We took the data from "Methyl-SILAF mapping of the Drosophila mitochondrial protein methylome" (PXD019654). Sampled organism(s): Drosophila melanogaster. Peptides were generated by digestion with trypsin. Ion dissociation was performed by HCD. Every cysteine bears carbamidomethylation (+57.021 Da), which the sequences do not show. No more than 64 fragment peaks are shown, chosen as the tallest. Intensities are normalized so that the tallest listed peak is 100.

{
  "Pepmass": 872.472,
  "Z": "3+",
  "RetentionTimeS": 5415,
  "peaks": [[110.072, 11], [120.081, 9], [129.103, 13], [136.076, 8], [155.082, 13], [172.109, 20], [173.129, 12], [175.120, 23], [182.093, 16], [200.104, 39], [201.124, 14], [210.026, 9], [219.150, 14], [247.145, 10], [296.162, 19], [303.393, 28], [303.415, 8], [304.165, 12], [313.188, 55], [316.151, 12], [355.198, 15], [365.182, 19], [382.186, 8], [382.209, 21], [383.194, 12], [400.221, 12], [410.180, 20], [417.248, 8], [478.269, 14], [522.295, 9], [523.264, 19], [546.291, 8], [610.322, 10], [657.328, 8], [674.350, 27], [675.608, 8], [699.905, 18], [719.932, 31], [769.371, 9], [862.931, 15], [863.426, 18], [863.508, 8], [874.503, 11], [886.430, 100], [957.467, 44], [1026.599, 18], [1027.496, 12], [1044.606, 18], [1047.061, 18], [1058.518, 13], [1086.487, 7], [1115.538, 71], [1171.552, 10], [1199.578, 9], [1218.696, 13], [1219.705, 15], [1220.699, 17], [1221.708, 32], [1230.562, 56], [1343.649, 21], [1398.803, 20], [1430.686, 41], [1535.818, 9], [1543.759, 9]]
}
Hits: {"SNAHLTYSETLPEKGLSKEEILR": "90%"}
Elemental formula: C114H187N31O39
Matched intensity: 20%
Cleavages seen: 6 of 22
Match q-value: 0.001
Protein match: Sphingosine-1-phosphate lyase (Sply, Q9V7Y2)
Protein's organism: Drosophila melanogaster
Matched peaks: immonium H 110.072 | immonium Y 136.076 | y1 175.120 | a4 382.186 | b4 410.180 | b5 523.264 | y12(2+) 699.905 | b7-H2O 769.371 | b16-NH3(2+) 862.931 | b16-NH3(2+) isotope 863.426 | y7 874.503 | y9-H2O 1026.599 | y9 1044.606 | y18(2+) 1047.061 | b10-H2O 1086.487 | b11-H2O 1199.578 | y12 1398.803
Likely co-fragmented peptide: QAISLDGTAPDQELER, 2+, precursor 871.94. Ions: b2 200.104 | y2 304.165 | b3 313.188 | b4 400.221 | y3 417.248 | y4 546.291 | y5 674.350 | y7 886.430 | y8 957.467 | y9 1058.518 | y10 1115.538 | y11 1230.562 | y12 1343.649 | y13 1430.686 | y14 1543.759